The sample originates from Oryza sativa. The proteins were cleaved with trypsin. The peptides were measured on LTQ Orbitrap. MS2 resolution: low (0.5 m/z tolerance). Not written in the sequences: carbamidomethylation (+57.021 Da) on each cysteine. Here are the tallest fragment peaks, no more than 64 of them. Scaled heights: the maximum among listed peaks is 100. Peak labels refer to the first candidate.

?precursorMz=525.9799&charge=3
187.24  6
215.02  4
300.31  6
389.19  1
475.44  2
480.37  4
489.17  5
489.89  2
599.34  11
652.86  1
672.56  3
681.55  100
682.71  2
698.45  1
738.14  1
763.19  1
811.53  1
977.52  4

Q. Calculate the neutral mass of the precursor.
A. In daltons, 1574.918, from (m/z − 1.00728) × 3.

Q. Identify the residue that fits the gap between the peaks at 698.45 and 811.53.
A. Peak-to-peak difference 113.08; matches leucine or isoleucine (L/I), residue mass 113.08.

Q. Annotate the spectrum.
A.
a2+ 187.24
b2+ 215.02
y5++ 300.31
y3+ 389.19
b10-H2O++ 480.37
b10++ 489.17
y5+ 599.34
y13-H2O++ 672.56
y13++ 681.55
y6+ 698.45
y7+ 811.53
b10+ 977.52

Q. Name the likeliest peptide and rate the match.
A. TLGSGIHVLVPLVDR, 99%

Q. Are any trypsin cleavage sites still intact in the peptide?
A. Zero.

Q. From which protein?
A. Band 7 protein (P0498E12.110, Q0J7W5), residues 77 to 91.

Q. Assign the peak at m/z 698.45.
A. For m/z 698.45, the assignment is y6+: the last 6 residues (VPLVDR), charge 1+.

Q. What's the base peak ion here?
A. m/z 681.55 corresponds to y13++, i.e. the last 13 residues (GSGIHVLVPLVDR), charge 2+.